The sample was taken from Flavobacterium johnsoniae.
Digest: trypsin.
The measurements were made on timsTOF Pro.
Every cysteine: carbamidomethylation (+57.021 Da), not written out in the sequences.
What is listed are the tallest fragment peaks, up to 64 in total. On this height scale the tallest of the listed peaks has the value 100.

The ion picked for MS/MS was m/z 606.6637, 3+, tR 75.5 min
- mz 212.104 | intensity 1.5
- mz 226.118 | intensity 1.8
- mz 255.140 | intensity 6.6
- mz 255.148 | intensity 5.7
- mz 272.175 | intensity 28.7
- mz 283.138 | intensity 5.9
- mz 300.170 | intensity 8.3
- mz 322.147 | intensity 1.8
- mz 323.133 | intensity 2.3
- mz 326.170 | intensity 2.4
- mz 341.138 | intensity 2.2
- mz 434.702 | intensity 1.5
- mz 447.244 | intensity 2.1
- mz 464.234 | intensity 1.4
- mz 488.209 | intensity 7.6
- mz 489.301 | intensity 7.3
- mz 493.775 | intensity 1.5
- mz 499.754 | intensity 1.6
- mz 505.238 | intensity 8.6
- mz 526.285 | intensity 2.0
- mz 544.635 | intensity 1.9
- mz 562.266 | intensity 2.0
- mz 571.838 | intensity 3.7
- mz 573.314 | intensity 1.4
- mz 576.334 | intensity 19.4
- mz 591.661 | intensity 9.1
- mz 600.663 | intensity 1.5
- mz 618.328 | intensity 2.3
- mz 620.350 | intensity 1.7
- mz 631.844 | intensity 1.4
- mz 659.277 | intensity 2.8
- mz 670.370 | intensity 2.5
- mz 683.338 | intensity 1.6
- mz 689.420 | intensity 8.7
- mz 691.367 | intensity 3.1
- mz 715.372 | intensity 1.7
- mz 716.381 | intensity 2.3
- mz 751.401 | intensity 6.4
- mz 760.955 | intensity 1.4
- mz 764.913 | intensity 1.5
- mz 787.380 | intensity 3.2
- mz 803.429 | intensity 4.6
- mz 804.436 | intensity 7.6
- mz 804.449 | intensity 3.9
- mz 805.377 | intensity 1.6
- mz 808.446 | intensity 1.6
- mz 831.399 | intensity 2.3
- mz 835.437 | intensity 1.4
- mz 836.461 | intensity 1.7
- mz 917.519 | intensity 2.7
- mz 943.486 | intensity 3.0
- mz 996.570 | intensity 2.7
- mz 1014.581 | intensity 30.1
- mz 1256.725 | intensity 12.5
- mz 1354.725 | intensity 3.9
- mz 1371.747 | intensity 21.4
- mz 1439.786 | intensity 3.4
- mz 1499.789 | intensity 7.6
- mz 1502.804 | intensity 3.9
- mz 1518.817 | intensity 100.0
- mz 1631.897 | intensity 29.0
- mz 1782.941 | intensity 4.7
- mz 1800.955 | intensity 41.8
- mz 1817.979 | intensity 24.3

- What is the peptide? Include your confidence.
  WLFDNKPLDISLTQK, 99%

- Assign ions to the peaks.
  489.301: y4 | 576.334: y5 | 689.420: y6 | 804.449: y7 | 917.519: y8 | 1014.581: y9 | 571.838: y10(2+) | 1256.725: y11 | 1371.747: y12 | 1518.817: y13 | 1631.897: y14 | 544.635: y14(3+) | 300.170: b2 | 447.244: b3 | 562.266: b4 | 996.570: y9-H2O | 620.350: y11-NH3(2+) | 1354.725: y12-NH3 | 751.401: y13-NH3(2+) | 659.277: b5-NH3 | 787.380: b6-NH3 | 272.175: a2 | 600.663: precursor-H2O(3+) | 1817.979: precursor | 326.170: int(PLD) | 505.238: int(FDNK) | 526.285: int(PLDIS)